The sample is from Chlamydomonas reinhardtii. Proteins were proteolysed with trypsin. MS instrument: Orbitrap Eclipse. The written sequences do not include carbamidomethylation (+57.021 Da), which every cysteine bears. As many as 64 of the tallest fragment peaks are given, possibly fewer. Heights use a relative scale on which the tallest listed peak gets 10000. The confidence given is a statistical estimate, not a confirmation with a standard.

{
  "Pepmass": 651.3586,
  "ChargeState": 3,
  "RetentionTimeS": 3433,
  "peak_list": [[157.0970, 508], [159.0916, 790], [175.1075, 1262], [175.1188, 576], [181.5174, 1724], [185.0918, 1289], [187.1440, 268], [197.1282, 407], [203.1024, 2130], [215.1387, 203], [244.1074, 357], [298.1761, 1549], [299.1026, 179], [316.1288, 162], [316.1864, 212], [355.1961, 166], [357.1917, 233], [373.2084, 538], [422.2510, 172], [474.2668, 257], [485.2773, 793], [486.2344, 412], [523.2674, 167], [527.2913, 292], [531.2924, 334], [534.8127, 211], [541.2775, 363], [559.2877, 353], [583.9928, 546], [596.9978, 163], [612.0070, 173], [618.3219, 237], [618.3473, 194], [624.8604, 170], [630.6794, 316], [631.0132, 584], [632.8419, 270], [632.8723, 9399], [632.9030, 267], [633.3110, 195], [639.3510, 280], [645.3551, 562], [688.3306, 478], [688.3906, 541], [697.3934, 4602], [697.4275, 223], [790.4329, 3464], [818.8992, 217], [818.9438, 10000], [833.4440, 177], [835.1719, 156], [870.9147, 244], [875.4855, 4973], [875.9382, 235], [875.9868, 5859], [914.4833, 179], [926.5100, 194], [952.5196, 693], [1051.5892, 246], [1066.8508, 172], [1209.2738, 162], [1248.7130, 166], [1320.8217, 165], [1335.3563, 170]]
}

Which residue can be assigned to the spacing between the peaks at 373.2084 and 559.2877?
They sit 186.0793 apart, and that matches tryptophan (W) (residue mass 186.0793).

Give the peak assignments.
{"175.12": "y1 +R", "474.27": "y4 +GLE", "485.28": "y8^2", "534.81": "y9^2 +V", "632.87": "y11^2 +PV", "697.39": "y12^2 +E", "790.43": "y13^2 +W", "818.94": "y14^2 +G", "875.49": "y15^2 +L", "583.99": "y15^3", "203.10": "b2 +TT", "316.19": "b3 +L", "373.21": "b4 +G", "559.29": "b5 +W", "688.33": "b6 +E", "952.52": "y8-NH3", "1051.59": "y9-NH3", "688.39": "y12-H2O^2", "185.09": "b2-H2O", "298.18": "b3-H2O", "355.20": "b4-H2O", "541.28": "b5-H2O", "175.11": "a2", "531.29": "a5", "645.36": "precursor-H2O^3", "187.14": "int TL-CO", "197.13": "int PV", "215.14": "int TL", "244.11": "int GW", "316.13": "int WE", "357.19": "int LGW", "486.23": "int LGWE", "159.09": "Imm-W", "875.99": "y15^2 isotope"}

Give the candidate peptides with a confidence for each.
TTLGWEPVVPLREGLER (almost certain)